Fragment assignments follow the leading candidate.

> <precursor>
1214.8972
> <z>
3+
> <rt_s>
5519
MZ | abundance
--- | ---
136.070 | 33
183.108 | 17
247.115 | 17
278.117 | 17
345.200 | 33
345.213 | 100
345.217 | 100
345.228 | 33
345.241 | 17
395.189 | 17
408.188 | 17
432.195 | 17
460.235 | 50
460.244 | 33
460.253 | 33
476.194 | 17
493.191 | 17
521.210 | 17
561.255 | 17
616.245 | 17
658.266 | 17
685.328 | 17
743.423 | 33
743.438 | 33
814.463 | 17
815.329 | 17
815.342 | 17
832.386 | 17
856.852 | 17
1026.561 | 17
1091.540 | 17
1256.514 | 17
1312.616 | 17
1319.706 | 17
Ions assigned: 345.213 = y(3) +PTK, 460.244 = y(4) +D, 743.423 = y(7) +GII, 814.463 = y(8) +A, 247.115 = b(2) +VM(ox), 815.329 = b(7)-17, 493.191 = internal DTFE
Best match: VM(ox)DNIDQPYYGYNAATDTFEDLM(ox)EAGIIDPTK
Assignment confidence: tentative, 60%
Close rivals: something else [tentative, 40%]
Measured neutral mass: 3641.670 Da

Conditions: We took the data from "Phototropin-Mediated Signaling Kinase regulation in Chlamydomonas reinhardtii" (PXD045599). The sample was taken from Chlamydomonas reinhardtii. Proteolysis: trypsin. These spectra were measured on TripleTOF 5600.